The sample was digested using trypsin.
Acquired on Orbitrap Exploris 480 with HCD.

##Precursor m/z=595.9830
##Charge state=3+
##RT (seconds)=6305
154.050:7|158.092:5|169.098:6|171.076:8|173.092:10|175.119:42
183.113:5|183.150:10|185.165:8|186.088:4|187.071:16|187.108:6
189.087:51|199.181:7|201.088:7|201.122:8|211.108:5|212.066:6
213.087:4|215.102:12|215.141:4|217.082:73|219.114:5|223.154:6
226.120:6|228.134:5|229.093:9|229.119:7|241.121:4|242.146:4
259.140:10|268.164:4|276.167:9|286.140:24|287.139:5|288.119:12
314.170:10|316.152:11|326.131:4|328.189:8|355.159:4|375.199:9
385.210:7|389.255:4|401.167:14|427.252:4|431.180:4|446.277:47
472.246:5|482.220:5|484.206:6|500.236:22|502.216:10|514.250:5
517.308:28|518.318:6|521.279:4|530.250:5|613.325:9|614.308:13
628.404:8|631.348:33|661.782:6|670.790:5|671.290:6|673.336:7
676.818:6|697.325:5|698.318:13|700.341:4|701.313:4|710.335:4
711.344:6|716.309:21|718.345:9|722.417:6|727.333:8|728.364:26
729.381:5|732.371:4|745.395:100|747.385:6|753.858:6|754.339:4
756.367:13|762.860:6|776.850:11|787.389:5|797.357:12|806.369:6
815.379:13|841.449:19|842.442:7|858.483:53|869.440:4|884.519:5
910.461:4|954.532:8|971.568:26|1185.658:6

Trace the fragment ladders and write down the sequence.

The uncharged mass of the precursor at m/z 595.9830 (3+) is 1784.927 Da.

From the C-terminus, the y series, with water plus one proton (19.018) as its origin:
y1 175.119: +156.101 = R
y2 276.167: +101.048 = T
y3 389.255: +113.088 = L/I
y4 446.277: +57.022 = G
y5 517.308: +71.031 = A
y6 631.348: +114.040 = N
y7 745.395: +114.047 = N
y8 858.483: +113.088 = L/I
y9 971.568: +113.085 = L/I
y11 1185.658: +214.090 = a gap, perhaps D + V
The whole peptide (MH+) lies 600.28 above the last y ion, matching unidentified residues

b ladder (N-terminus first), start = proton (1.007):
b2 217.082: +216.075 = a gap, perhaps D + T, or E + S
b3 316.152: +99.070 = V
b(n) 502.216: +186.064 = a gap, perhaps W, or A + D, or E + G
b(n) 716.309: +214.093 = a gap, perhaps D + V
b(n) 815.379: +99.070 = V

Given the precursor mass, the b ion at 502.216 and the y ion at 1185.658 break bonds that are 99.07 apart: V
Given the precursor mass, the b ion at 716.309 and the y ion at 1185.658 break bonds that are 115.03 apart: D

Result: [216.075 Da]V[186.064 Da]VDVLLNNAGLTR, incomplete where a mass is shown. I and L are not distinguished.

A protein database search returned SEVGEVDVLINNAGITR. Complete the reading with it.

- SE: calculated 216.075, observed 216.075
- GE: calculated 186.064, observed 186.064
Its calculated mass is 1784.927 Da, and the precursor gives 1784.927.

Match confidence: 99%
Peak labels: y1-NH3 (158.092) | y1 (175.119) | internal NA (186.088) | internal GE (187.071) | internal VD-CO (187.108) | a2 (189.087) | internal EV-CO (201.122) | internal EV-H2O (211.108) | internal VD (215.102) | internal IT (215.141) | b2 (217.082) | internal IN (228.134) | internal NN (229.093) | internal EV (229.119) | y2-NH3 (259.140) | y2 (276.167) | internal EVG (286.140) | internal VDV (314.170) | b3 (316.152) | internal DVL (328.189) | b4-H2O (355.159) | internal VGEV (385.210) | y3 (389.255) | internal GEVD (401.167) | internal VDVL (427.252) | y4 (446.277) | b5-H2O (484.206) | b5 (502.216) | y5 (517.308) | y6 (631.348) | b7 (716.309) | y7-NH3 (728.364) | y7 (745.395) | a8 (787.389) | b8-H2O (797.357) | b8 (815.379) | y8-NH3 (841.449) | y8 (858.483) | b9-H2O (910.461) | y9-NH3 (954.532) | y9 (971.568) | y11 (1185.658)